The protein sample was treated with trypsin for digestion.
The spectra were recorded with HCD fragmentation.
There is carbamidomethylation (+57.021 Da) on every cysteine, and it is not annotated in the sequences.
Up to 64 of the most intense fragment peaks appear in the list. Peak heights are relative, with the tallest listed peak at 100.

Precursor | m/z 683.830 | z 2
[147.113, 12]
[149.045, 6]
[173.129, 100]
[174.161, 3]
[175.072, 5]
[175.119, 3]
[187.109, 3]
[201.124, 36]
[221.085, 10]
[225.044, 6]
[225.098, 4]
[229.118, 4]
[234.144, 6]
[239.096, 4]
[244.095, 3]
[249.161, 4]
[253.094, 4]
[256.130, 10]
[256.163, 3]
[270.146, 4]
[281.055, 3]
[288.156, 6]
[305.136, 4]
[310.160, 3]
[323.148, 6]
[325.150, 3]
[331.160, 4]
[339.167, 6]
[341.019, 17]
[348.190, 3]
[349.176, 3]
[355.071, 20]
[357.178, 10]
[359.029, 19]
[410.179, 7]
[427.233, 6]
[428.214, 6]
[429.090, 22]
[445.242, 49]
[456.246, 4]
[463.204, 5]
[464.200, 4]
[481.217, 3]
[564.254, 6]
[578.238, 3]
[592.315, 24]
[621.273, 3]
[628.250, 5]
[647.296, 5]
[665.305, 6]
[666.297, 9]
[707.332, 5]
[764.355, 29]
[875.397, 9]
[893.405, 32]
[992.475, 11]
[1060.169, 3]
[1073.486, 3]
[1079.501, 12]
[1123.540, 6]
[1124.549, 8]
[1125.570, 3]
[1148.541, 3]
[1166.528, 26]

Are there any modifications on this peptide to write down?
Modifications to report: none.

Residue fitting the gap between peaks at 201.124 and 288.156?
The two peaks differ by 87.032; this matches serine (S), residue mass 87.032.

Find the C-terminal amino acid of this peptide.
K = lysine.

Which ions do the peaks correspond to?
m/z 147.113: y1
m/z 234.144: y2
m/z 348.190: y3
m/z 445.242: y4
m/z 592.315: y5
m/z 707.332: y6
m/z 764.355: y7
m/z 893.405: y8
m/z 992.475: y9
m/z 1079.501: y10
m/z 1166.528: y11
m/z 201.124: b2
m/z 288.156: b3
m/z 331.160: y3-NH3
m/z 427.233: y4-H2O
m/z 428.214: y4-NH3
m/z 875.397: y8-H2O
m/z 1148.541: y11-H2O
m/z 270.146: b3-H2O
m/z 357.178: b4-H2O
m/z 456.246: b5-H2O
m/z 173.129: a2
m/z 175.072: SS internal
m/z 187.109: SV internal
m/z 229.118: VE internal

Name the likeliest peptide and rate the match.
SISSVEGDFPNSK, 99%

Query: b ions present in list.
b2 and b3.

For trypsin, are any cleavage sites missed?
The peptide contains none.